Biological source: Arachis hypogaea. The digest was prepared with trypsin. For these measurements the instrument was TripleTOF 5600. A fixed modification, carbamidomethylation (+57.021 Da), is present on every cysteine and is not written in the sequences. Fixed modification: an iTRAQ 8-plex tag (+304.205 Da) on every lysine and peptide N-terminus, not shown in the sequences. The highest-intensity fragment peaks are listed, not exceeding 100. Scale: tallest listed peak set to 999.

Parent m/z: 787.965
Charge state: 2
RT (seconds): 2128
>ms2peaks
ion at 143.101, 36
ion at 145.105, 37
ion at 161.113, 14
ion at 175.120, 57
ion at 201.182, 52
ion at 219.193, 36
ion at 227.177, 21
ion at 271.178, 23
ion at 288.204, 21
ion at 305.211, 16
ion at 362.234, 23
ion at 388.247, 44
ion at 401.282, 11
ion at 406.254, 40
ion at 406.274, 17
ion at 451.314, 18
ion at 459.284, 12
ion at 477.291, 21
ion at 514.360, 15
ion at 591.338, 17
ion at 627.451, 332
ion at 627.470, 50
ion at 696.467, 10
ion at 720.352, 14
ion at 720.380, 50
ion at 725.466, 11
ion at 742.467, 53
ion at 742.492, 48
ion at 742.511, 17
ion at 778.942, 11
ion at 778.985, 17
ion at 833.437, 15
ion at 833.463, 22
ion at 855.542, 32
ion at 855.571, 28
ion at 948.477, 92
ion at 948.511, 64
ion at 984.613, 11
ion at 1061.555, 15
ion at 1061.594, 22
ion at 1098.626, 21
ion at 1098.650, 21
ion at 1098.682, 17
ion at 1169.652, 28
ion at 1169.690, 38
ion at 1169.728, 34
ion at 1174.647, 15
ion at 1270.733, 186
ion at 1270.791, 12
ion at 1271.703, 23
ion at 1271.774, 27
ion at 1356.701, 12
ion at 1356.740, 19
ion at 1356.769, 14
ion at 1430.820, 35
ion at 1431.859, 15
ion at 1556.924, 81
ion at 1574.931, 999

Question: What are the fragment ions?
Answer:
m/z 175.120: y1
m/z 271.178: y2-NH3
m/z 288.204: y2
m/z 305.211: cleaved tag
m/z 401.282: y3
m/z 406.254: b1
m/z 459.284: b2-H2O
m/z 477.291: b2
m/z 591.338: b3
m/z 627.451: y5
m/z 720.380: b4
m/z 725.466: y6-NH3
m/z 742.492: y6
m/z 833.463: b5
m/z 855.571: y7
m/z 948.477: b6
m/z 984.613: y8
m/z 1061.594: b7
m/z 1098.650: y9
m/z 1169.690: y10
m/z 1174.647: b8
m/z 1270.733: b9-NH3
m/z 1574.931: precursor

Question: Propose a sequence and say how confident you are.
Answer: TANELN[+0.9840]LLILR, 99%

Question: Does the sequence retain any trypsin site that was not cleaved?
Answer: No.

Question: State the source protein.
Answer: Cupin type-1 domain-containing protein (Ahy_B06g081740, A0A444YLX0), residues 419 to 429 (not unique: other genes encoding it, 5).